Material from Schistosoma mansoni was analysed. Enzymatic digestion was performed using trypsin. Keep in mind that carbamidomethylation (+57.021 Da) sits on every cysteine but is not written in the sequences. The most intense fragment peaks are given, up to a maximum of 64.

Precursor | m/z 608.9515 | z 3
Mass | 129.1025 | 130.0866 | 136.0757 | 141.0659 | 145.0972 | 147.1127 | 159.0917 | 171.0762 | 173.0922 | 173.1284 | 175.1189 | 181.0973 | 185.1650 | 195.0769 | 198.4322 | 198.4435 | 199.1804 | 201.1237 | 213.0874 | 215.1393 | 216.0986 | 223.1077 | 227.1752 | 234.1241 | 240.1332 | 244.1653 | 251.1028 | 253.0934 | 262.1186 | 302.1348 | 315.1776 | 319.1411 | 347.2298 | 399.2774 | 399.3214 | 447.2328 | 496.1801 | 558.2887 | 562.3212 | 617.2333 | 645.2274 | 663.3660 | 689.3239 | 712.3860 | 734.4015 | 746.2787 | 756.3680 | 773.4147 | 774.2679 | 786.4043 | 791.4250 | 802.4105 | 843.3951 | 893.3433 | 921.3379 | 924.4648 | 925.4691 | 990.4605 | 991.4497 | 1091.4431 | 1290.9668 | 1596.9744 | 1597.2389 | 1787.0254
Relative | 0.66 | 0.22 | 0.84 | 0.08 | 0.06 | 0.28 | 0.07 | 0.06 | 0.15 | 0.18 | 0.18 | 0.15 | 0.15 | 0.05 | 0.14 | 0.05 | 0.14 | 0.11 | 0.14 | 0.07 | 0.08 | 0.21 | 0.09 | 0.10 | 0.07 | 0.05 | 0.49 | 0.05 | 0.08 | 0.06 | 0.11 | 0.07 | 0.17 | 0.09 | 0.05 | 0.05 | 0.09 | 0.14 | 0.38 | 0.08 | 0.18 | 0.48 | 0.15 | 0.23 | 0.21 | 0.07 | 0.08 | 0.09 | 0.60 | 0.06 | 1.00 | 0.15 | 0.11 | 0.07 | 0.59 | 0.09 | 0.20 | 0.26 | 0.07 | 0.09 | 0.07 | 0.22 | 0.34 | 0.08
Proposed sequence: DYNDHEFLGATSQSIK (secure)
Mods: none; Error: +0.0 ppm; Matched intensity: 61%; Backbone bonds with an ion: 9 of 15; Residues the ladder does not order: D1-H5, S12-Q13, S14-I15
Marked peaks: 129.10 y1-H2O; 130.09 y1-NH3; 136.08 immonium Y; 145.10 int(AT-CO); 147.11 y1; 173.09 int(AT); 173.13 int(SI-CO); 201.12 int(SI); 216.10 int(SQ); 251.10 a2; 253.09 int(DH); 347.23 y3; 496.18 int(NDHE); 562.32 y5; 617.23 a5; 645.23 b5; 663.37 y6; 734.40 y7; 746.28 a6; 773.41 y8-H2O; 774.27 b6; 791.43 y8; 893.34 a7; 921.34 b7; 1091.44 b9